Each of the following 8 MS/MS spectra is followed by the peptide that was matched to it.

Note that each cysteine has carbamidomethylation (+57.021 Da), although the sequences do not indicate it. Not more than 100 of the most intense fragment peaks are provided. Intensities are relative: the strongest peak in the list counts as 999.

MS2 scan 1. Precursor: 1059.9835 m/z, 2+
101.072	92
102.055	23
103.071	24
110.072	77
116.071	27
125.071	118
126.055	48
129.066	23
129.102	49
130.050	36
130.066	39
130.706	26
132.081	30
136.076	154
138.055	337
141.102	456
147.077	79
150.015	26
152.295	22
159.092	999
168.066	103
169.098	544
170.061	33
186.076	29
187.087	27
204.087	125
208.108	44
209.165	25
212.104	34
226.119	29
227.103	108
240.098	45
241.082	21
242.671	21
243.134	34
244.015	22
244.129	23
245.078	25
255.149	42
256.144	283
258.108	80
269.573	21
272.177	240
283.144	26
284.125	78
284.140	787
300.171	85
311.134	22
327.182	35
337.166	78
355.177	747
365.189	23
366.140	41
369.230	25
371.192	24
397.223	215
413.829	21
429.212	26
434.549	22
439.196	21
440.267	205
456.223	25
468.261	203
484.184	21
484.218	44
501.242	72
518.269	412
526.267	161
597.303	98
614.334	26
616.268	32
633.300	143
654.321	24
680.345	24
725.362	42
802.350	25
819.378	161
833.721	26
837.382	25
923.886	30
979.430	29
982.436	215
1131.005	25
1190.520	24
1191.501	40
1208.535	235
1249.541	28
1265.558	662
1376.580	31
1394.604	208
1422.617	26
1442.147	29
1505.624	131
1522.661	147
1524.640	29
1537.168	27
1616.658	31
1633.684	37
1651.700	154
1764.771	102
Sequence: APWIEQEGPEYWDLQ(+0.98)TR
Confidence in the match: probable
Bonds covered: 7 of 16; Observed mass: 2117.952 Da
Peak labels: 101.072 [immonium Q] | 102.055 [immonium E] | 136.076 [immonium Y] | 141.102 [a2+] | 159.092 [immonium W] | 169.098 [b2+] | 227.103 [int(PE)] | 240.098 [int(EQ-H2O)] | 243.134 [int(IE)] | 256.144 [int(PW-CO)] | 258.108 [int(EQ)] | 272.177 [int(WI-CO)] | 284.125 [int(EGP)] | 284.140 [int(PW)] | 300.171 [int(WI)] | 327.182 [a3+] | 337.166 [b3-H2O+] | 355.177 [b3+] | 371.192 [int(IEQ)] | 397.223 [int(PWI)] | 429.212 [int(WIE)] | 440.267 [a4+] | 468.261 [b4+] | 526.267 [int(PWIE)] | 597.303 [b5+] | 633.300 [y10++] | 654.321 [int(PWIEQ)] | 725.362 [b6+] | 837.382 [b7-NH3+] | 1208.535 [y9+] | 1265.558 [y10+] | 1394.604 [y11+] | 1522.661 [y12+] | 1633.684 [y13-H2O+] | 1651.700 [y13+]

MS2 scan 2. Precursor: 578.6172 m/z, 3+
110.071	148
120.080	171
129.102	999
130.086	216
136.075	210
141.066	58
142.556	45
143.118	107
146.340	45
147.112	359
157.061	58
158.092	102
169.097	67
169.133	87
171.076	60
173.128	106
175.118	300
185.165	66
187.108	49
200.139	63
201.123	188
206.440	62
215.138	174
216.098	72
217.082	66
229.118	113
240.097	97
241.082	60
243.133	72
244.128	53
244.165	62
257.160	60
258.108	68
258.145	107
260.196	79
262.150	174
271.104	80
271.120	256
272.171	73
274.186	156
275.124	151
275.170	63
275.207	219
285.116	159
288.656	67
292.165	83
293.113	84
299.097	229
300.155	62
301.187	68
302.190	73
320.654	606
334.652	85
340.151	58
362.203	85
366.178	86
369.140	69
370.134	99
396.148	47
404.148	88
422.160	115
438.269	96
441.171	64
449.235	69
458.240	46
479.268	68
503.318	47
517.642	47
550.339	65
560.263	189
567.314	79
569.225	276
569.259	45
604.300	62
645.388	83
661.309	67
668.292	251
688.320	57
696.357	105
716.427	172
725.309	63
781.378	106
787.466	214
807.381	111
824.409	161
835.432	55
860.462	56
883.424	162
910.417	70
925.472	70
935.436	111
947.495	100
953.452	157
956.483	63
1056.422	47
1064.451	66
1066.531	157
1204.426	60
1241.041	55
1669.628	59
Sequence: HHM(+15.99)FVLEQEEYKK
Confidence in the match: confident
Bonds covered: 11 of 12; Observed mass: 1732.830 Da
Peak labels: 110.071 [immonium H] | 120.080 [immonium F] | 129.102 [y1-H2O+] | 130.086 [y1-NH3+] | 136.075 [immonium Y] | 147.112 [y1+] | 275.124 [b2+] | 275.207 [y2+] | 285.116 [b4++] | 334.652 [b5++] | 404.148 [b3-H2O+] | 422.160 [b3+] | 438.269 [y3+] | 567.314 [y4+] | 569.225 [b4+] | 604.300 [b5-CH4SO+] | 668.292 [b5+] | 696.357 [y5+] | 781.378 [b6+] | 807.381 [y6-NH3+] | 824.409 [y6+] | 910.417 [b7+] | 935.436 [y7-H2O+] | 953.452 [y7+] | 1066.531 [y8+]

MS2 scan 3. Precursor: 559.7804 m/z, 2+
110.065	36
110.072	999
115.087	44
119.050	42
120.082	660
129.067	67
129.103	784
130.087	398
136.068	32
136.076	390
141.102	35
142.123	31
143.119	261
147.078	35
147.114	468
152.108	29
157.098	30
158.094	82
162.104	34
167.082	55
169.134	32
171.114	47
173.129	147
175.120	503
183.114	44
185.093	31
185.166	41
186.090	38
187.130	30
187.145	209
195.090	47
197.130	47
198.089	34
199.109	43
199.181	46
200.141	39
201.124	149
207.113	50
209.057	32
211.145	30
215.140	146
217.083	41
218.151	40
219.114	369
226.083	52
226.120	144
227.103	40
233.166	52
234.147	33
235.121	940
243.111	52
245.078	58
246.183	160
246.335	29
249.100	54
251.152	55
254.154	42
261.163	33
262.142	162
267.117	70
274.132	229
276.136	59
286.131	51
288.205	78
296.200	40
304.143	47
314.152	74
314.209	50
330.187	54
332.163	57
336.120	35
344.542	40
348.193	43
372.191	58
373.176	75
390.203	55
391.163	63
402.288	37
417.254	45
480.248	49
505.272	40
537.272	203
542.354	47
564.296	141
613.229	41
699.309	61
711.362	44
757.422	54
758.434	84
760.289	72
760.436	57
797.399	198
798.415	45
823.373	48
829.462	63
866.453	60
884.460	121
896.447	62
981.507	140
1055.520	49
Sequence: HPSFLFQDK
Confidence in the match: probable
Bonds covered: 6 of 8; Protein match: Galectin-3-binding protein (LGALS3BP, Q08380); Observed mass: 1117.546 Da
Peak labels: 110.072 [immonium H] | 120.082 [immonium F] | 129.103 [y1-H2O+] | 130.087 [y1-NH3+] | 147.114 [y1+] | 235.121 [b2+] | 262.142 [y2+] | 304.143 [b3-H2O+] | 314.152 [int(PSF-H2O)] | 332.163 [int(PSF)] | 348.193 [int(SFL)] | 372.191 [y3-H2O+] | 373.176 [y3-NH3+] | 390.203 [y3+] | 391.163 [int(FQD)] | 537.272 [y4+] | 564.296 [b5-H2O+] | 711.362 [b6-H2O+] | 866.453 [y7-H2O+] | 884.460 [y7+] | 981.507 [y8+]

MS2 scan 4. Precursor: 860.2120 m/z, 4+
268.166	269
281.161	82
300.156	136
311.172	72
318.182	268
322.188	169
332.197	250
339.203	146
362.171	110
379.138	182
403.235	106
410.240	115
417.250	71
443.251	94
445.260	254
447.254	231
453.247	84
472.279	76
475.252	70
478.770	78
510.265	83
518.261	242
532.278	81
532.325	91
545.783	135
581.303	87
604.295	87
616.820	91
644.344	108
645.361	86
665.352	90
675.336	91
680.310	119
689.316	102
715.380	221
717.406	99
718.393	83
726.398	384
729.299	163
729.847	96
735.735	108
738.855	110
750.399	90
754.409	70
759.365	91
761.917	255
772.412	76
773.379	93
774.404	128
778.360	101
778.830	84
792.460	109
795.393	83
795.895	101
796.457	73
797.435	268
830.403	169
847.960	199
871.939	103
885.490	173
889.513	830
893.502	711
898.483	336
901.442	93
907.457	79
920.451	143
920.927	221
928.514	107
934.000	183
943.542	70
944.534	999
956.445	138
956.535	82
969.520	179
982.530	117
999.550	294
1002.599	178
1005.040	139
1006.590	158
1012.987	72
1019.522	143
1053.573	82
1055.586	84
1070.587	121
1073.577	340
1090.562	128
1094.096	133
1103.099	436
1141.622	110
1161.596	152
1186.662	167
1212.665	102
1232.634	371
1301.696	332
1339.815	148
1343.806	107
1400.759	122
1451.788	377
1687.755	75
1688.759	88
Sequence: AFLADPSAFVAAAPVAAATTAAPAAAAAPAKVEAKEE
Confidence in the match: probable
Bonds covered: 9 of 36; Protein match: Large ribosomal subunit protein uL10 (RPLP0, P05388); Observed mass: 3436.819 Da
Peak labels: 332.197 [b3+] | 403.235 [b4+] | 518.261 [b5+] | 773.379 [b8+] | 920.451 [b9+] | 982.530 [y9-H2O+] | 1019.522 [b10+] | 1090.562 [b11+] | 1161.596 [b12+] | 1232.634 [b13+]

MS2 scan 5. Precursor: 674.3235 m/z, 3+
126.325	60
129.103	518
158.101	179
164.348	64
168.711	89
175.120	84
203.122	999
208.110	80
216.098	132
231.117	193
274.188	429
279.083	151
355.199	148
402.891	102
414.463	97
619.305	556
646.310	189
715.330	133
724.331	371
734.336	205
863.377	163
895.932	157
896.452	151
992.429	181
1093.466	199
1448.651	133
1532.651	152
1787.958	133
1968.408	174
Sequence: MVNTKPEKTEEDSEEVR
Confidence in the match: confident
Bonds covered: 9 of 16; Protein match: Hsp90 co-chaperone Cdc37 (CDC37, Q16543); Observed mass: 2019.949 Da
Peak labels: 175.120 [y1+] | 203.122 [a2+] | 216.098 [int(NT)] | 231.117 [b2+] | 274.188 [y2+] | 355.199 [int(KPE)] | 619.305 [y5+] | 715.330 [y12-H2O++] | 724.331 [y12++] | 734.336 [y6+] | 863.377 [y7+] | 895.932 [y15++] | 992.429 [y8+] | 1093.466 [y9+]

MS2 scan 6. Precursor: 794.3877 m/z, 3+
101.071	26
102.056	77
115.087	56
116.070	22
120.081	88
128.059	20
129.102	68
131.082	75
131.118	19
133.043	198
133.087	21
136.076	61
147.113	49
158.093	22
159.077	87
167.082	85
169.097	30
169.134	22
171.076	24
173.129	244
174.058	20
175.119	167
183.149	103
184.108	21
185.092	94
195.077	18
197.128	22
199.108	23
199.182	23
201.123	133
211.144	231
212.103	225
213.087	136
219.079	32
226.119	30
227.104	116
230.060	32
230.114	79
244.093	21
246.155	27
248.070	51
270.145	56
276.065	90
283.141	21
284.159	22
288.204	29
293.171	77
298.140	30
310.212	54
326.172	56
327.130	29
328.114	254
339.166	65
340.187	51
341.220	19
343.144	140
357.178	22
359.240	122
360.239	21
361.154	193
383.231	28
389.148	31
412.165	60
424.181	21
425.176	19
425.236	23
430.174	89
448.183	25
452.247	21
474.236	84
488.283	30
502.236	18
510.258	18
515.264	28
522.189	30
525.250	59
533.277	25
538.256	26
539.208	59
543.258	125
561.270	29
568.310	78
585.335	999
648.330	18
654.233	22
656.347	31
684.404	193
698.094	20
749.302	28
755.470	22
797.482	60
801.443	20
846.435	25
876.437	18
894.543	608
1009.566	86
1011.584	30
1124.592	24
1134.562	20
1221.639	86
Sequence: SICSLLCDPNPDDPLVPEIAR
Confidence in the match: confident
Bonds covered: 15 of 20; Observed mass: 2380.141 Da
Peak labels: 102.056 [immonium E] | 133.043 [immonium C(cam)] | 158.093 [y1-NH3+] | 169.134 [int(VP-CO)] | 173.129 [a2+] | 175.119 [y1+] | 183.149 [int(PL-CO)] | 184.108 [int(PN-CO)] | 185.092 [int(DP-CO)] | 197.128 [int(VP)] | 199.108 [int(PE-CO)] | 201.123 [b2+] | 211.144 [int(PL)] | 212.103 [int(PN)] | 213.087 [int(DP)] | 227.104 [int(PE)] | 230.060 [int(CS-H2O)] | 246.155 [y2+] | 248.070 [int(CS)] | 276.065 [int(CD)] | 293.171 [y5++] | 310.212 [int(PLV)] | 326.172 [int(DPL)] | 327.130 [int(DPN)] | 328.114 [int(PDD)] | 340.187 [int(PEI)] | 343.144 [b3-H2O+] | 359.240 [y3+] | 361.154 [b3+] | 389.148 [int(LCD)] | 424.181 [int(DPNP)] | 425.236 [int(DPLV)] | 430.174 [b4-H2O+] | 448.183 [b4+] | 474.236 [int(ICSL)] | 488.283 [y4+] | 502.236 [int(LLCD)] | 533.277 [a5+] | 539.208 [int(PNPDD)] | 543.258 [b5-H2O+] | 561.270 [b5+] | 568.310 [y5-NH3+] | 585.335 [y5+] | 656.347 [b6-H2O+] | 684.404 [y6+] | 797.482 [y7+] | 894.543 [y8+] | 1009.566 [y9+] | 1124.592 [y10+] | 1221.639 [y11+]

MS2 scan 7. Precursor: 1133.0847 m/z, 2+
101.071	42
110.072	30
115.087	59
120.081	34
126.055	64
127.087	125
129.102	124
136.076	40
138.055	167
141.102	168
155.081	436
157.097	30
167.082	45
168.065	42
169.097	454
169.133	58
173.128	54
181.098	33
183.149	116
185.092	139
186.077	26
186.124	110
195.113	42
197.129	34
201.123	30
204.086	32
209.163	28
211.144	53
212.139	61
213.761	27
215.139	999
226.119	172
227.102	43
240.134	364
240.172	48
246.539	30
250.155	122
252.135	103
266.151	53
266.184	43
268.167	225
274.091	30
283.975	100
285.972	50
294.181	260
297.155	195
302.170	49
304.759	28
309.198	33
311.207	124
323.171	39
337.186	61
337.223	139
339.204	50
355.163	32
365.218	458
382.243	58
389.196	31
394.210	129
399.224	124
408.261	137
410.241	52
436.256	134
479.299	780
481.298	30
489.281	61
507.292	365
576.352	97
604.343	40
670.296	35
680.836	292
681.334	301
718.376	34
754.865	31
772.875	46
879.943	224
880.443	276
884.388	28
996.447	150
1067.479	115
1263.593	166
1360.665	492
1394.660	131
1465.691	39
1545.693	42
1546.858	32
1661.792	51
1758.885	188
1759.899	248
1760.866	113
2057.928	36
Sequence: GPLPAAPPVAPERQPSWDPSPV
Confidence in the match: confident
Bonds covered: 11 of 21; Protein match: Reticulon-4 (RTN4, Q9NQC3); Observed mass: 2264.155 Da
Peak labels: 101.071 [immonium Q] | 127.087 [a2+] | 155.081 [b2+] | 197.129 [y2-H2O+] | 215.139 [y2+] | 240.134 [int(PAA)] | 240.172 [a3+] | 250.155 [b3-H2O+] | 266.151 [int(APP)] | 268.167 [b3+] | 294.181 [int(PPV)] | 302.170 [y3+] | 337.186 [int(PAAP)] | 337.223 [a4+] | 365.218 [b4+] | 399.224 [y4+] | 408.261 [a5+] | 436.256 [b5+] | 479.299 [a6+] | 489.281 [b6-H2O+] | 507.292 [b6+] | 576.352 [a7+] | 604.343 [b7+] | 879.943 [y16++] | 880.443 [y16++ isotope] | 1394.660 [y12+] | 1465.691 [y13+] | 1758.885 [y16+] | 1759.899 [y16+ isotope]

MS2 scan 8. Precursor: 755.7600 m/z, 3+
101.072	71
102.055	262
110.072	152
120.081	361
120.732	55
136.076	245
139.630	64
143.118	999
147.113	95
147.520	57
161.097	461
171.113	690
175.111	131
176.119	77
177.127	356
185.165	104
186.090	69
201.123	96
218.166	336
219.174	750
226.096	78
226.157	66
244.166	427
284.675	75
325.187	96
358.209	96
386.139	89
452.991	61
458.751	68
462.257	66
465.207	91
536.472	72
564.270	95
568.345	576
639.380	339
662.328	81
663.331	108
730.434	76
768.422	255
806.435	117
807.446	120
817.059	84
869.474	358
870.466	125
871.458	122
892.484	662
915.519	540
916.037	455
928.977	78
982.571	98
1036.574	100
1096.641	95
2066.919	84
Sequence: (+42.01)-LRVAPEEHPVLLTEAPLNPK
Confidence in the match: probable
Bonds covered: 8 of 19; Observed mass: 2264.258 Da
Peak labels: 102.055 [immonium E] | 110.072 [immonium H] | 147.113 [y1+] | 226.157 [y2-H2O+] | 244.166 [y2+] | 284.675 [y5++] | 325.187 [int(PLN)] | 358.209 [y3+] | 568.345 [y5+] | 639.380 [y6+] | 768.422 [y7+] | 869.474 [y8+] | 892.484 [y16++]

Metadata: Taxonomy: Homo sapiens. Fragmentation type: HCD.